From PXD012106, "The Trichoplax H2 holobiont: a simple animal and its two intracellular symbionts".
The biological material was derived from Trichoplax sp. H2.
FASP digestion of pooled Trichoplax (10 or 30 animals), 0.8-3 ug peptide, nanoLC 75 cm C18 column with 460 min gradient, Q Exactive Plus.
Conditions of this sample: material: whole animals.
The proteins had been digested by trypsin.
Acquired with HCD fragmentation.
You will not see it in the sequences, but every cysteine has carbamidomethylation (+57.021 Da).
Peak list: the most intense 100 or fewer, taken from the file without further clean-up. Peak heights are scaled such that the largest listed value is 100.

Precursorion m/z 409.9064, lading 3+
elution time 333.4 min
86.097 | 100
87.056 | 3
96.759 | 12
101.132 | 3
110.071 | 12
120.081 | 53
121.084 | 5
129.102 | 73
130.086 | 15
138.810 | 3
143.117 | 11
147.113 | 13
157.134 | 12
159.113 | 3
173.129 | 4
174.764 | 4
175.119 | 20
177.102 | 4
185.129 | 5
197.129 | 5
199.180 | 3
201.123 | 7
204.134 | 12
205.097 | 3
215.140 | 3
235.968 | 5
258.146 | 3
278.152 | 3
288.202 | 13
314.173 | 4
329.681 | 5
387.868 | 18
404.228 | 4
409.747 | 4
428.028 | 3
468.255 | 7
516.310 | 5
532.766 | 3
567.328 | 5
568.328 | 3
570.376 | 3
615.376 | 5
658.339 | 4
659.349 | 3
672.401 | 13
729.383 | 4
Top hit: KTVGIAPNKDGK
Confidence in the match: probable
Bond coverage: 4 of 11
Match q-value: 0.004
Annotation:
  147.113 y1
  204.134 y2
  658.339 y6
  329.681 y6++
  729.383 y7
  129.102 y1-H2O
  130.086 y1-NH3
  404.228 precursor-NH3+++
  258.146 int. TVG
  86.097 imm L/I
  87.056 imm N